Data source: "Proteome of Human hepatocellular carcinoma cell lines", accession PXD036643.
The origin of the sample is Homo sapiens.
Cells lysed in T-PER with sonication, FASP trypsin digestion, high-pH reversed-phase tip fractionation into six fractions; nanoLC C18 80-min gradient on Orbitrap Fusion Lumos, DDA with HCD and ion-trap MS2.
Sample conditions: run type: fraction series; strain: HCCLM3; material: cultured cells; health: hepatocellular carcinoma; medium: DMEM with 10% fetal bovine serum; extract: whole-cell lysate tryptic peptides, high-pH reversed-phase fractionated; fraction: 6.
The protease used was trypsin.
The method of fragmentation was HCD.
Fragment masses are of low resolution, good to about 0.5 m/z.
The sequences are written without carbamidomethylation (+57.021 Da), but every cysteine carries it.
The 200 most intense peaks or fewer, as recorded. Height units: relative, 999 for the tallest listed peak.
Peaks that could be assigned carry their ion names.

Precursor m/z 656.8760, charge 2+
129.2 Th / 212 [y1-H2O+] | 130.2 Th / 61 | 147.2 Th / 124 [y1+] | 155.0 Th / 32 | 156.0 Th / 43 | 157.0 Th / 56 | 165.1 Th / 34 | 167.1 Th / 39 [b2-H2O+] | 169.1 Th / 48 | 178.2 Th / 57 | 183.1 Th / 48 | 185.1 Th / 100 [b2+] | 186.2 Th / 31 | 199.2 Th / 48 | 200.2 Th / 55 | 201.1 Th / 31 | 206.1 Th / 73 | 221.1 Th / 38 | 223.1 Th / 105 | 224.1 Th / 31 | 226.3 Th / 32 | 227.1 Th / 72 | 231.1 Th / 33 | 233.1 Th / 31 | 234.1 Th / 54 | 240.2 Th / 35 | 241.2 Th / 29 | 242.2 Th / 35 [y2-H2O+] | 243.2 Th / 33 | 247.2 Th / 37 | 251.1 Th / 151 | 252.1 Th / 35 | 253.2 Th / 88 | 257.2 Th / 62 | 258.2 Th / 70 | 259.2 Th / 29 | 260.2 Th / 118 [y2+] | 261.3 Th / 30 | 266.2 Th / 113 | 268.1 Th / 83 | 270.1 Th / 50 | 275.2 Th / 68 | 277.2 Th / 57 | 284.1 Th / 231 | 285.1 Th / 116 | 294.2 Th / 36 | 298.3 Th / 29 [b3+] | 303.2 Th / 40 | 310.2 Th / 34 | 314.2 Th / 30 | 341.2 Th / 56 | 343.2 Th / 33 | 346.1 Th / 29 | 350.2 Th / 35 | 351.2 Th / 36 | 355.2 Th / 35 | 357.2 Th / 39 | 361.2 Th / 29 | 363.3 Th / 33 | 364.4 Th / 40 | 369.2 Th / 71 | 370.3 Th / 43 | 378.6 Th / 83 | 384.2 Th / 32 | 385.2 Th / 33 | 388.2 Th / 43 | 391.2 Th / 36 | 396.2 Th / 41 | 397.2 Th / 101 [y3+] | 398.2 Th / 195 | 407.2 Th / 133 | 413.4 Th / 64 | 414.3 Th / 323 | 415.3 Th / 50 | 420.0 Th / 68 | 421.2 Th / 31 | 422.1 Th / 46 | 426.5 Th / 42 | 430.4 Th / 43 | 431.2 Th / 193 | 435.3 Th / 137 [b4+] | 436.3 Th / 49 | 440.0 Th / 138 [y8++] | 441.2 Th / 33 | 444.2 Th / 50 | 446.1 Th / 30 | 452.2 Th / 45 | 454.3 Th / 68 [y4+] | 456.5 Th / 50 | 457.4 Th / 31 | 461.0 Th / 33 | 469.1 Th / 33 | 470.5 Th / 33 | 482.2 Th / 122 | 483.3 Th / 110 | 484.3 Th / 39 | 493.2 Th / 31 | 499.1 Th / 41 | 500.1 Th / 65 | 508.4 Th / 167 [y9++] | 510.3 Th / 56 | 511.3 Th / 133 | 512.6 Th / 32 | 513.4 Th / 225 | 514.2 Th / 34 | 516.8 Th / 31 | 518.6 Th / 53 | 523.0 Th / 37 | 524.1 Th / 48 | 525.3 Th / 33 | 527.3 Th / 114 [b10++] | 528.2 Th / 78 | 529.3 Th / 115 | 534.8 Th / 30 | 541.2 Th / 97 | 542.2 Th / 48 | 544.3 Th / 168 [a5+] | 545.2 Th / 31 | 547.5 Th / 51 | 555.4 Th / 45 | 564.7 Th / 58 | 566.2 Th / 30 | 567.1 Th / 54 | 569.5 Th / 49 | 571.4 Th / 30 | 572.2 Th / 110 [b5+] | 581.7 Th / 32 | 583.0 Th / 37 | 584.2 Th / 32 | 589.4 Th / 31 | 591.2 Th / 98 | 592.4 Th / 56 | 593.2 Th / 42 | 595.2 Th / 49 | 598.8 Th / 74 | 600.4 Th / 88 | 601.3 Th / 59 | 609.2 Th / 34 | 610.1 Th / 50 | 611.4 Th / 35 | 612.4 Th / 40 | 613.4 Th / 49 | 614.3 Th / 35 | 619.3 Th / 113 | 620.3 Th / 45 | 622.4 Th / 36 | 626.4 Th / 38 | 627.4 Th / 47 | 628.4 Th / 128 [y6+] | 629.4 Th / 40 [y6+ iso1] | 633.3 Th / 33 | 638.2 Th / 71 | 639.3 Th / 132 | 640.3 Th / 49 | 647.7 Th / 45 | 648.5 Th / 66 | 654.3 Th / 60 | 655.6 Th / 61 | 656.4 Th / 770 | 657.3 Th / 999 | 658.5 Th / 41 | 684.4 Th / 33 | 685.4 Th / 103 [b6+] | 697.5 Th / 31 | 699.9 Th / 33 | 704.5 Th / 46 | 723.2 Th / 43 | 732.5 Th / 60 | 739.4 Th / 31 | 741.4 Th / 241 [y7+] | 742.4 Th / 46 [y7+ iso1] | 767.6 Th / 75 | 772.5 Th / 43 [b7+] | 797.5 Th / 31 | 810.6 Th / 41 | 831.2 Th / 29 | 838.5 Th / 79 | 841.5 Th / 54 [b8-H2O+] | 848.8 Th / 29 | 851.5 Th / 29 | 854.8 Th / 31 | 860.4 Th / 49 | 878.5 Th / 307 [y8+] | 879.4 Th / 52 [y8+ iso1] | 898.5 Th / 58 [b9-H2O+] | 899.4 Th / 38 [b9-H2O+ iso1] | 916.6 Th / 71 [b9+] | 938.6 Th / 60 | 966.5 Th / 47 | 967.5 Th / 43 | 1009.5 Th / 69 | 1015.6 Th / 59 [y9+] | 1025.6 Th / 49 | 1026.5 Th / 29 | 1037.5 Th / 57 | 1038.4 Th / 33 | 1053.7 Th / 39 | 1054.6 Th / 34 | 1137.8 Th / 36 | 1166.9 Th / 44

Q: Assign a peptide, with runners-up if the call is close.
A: LALHHLSSGHLK (prob. 99%)

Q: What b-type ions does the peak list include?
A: b2, b3, b4, b5, b6, b7, b9 and b10.